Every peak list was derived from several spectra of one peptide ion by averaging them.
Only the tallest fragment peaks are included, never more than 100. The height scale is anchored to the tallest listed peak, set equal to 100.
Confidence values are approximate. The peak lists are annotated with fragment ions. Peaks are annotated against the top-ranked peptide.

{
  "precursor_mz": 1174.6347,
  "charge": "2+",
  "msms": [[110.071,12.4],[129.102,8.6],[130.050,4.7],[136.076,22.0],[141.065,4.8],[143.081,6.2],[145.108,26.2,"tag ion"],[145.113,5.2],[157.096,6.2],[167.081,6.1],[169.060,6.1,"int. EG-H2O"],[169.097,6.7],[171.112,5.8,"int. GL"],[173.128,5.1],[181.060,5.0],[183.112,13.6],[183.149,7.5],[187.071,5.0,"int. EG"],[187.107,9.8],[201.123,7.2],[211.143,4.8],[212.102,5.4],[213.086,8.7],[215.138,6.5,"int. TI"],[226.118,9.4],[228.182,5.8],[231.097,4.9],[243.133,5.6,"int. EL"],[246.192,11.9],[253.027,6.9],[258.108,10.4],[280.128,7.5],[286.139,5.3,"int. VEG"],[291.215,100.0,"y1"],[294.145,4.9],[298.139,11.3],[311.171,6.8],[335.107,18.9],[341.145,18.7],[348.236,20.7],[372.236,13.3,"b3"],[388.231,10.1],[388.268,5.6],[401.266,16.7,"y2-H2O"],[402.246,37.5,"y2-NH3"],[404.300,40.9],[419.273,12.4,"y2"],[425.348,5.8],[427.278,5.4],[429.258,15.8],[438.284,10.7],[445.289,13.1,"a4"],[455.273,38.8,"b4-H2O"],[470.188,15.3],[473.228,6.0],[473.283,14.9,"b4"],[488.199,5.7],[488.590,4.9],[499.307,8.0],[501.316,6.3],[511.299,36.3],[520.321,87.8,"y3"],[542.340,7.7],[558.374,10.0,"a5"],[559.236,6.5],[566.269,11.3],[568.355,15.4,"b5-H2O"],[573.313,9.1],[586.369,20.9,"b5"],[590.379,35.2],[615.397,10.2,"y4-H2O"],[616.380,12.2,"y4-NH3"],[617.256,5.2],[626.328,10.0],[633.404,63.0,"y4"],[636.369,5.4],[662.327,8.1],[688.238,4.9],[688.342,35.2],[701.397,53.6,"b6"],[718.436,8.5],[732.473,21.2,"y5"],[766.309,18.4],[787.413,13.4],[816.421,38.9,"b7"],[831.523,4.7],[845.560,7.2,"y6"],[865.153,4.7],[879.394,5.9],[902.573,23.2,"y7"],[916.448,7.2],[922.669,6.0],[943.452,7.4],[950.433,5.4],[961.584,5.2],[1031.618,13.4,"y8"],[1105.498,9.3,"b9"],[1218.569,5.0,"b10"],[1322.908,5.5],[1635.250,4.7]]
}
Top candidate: (itraq4)-LGGTIDDC(cam)ELVEGLVLTQK(itraq4) (99%)
Modifications: an iTRAQ 4-plex tag on the N-terminus, carbamidomethylation on C8 and an iTRAQ 4-plex tag on K19
Elemental formula: C96[13C]6H174N24[15N]2O34S
Calculated monoisotopic mass: 2347.2548 Da
Share of listed intensity explained: 50%
Bond coverage: 15 of 18

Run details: Taxon: Plasmodium falciparum. Acquired with HCD fragmentation.